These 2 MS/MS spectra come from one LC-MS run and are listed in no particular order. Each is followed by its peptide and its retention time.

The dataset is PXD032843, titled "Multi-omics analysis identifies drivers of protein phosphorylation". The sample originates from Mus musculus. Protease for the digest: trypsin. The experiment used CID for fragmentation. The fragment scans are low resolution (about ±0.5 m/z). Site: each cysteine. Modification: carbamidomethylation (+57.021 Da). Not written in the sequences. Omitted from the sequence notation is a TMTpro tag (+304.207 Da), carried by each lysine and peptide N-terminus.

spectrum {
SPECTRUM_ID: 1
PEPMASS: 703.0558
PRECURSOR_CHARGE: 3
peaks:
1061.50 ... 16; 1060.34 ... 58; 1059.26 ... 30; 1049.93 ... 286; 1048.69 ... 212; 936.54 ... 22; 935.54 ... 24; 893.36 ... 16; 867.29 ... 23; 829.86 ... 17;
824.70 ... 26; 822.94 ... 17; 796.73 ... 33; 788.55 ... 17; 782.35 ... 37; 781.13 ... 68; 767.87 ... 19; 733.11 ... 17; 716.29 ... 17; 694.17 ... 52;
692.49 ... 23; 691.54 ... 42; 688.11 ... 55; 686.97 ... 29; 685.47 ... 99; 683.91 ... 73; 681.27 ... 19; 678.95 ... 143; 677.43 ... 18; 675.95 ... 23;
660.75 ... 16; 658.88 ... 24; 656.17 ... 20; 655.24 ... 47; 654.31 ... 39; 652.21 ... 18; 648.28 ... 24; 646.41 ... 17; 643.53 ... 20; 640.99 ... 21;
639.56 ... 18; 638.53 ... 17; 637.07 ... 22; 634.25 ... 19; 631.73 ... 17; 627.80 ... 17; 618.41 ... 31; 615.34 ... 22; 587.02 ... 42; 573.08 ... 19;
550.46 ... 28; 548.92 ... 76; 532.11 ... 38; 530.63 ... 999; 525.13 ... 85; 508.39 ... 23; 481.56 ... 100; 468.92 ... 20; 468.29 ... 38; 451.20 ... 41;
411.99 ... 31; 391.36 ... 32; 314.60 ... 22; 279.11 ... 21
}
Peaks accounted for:
587.02: y5
781.13: y7 +PP
481.56: y8++ +T[+79.9663]
1059.26: y9 +P
530.63: y9++
935.54: b6
1048.69: b7 +I
525.13: b7++
Candidates, best first:
#1 ILPPPLIPT[+79.9663]PPPDEAR	0.99
Elution time: 110.2 minutes

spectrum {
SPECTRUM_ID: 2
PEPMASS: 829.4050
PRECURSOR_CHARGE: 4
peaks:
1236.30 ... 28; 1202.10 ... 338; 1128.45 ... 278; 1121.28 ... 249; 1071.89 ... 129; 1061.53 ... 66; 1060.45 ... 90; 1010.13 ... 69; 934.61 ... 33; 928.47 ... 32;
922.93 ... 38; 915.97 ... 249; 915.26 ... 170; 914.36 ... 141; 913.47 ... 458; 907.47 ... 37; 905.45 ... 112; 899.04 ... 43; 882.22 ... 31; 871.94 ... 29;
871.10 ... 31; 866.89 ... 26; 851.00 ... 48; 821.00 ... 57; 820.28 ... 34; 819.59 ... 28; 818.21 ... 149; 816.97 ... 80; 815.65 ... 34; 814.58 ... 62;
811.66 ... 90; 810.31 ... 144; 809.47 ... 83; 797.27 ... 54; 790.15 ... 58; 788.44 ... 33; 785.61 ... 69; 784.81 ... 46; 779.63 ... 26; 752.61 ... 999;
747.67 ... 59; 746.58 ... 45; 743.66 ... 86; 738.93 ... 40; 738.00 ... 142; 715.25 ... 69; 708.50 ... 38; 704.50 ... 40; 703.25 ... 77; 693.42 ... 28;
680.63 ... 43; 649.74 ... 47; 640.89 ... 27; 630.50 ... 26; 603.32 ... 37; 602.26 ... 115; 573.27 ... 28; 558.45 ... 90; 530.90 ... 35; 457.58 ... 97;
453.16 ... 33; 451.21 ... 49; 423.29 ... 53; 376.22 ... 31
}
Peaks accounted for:
602.26: y5
703.25: y6 +T
913.47: y8 +PL
457.58: y8++
1060.45: y9 +F
743.66: y13++
905.45: b5
558.45: b7++ +PL
1071.89: b16++
1128.45: b17++ +L
915.26: b14-H3PO4++ or b13++
603.32: y5 isotope
914.36: y8 isotope
1061.53: y9 isotope
Candidates, best first:
#1 AHS[+79.9663]PQPLPFDPEEPSQLFPLTPENSR	0.99
Elution time: 117.3 minutes